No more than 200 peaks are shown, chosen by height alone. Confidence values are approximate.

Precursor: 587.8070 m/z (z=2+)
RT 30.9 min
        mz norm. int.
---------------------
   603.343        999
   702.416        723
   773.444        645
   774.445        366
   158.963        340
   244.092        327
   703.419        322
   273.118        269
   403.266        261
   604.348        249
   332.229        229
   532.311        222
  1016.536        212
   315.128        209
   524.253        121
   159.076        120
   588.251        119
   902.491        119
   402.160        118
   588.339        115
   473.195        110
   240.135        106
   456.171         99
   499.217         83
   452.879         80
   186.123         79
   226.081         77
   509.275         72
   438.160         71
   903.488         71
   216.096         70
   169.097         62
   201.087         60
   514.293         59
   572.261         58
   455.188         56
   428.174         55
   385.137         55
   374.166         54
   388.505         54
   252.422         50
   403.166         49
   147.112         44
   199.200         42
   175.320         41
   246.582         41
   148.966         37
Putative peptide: SANEAVAEAK[+57.0215]K (85%) or none of these (15%)
Formula: C48H83N15O19; Calculated mass: 1173.5990 Da; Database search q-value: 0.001; Source protein: Chaperone protein DnaK (dnaK, Q6MNF8); Species: Bdellovibrio bacteriovorus; Measured neutral mass: 1173.599 Da
Peak assignments: y1 (147.112), b2 (159.076), int. EA (201.087), int. NE-28 (216.096), int. NE-18 (226.081), int. NE (244.092), b3 (273.118), int. ANE (315.128), y2 (332.229), a4 (374.166), b4-17 (385.137), b4 (402.160), b4 isotope (403.166), y3 (403.266), b5-18 (455.188), b5-17 (456.171), b5 (473.195), y4-18 (514.293), y4 (532.311), b6 (572.261), y5 (603.343), y5 isotope (604.348), y6 (702.416), y6 isotope (703.419), y7 (773.444), y7 isotope (774.445), y8 (902.491), y8 isotope (903.488), y9 (1016.536)

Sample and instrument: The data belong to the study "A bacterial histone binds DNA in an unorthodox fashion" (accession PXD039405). Sample conditions: organism: Bdellovibrio bacteriovorus; material: cells; extract: whole cell extract; method: Q Exactive, HCD, 120 min gradient. The proteins had been digested by trypsin. Acquired with HCD fragmentation.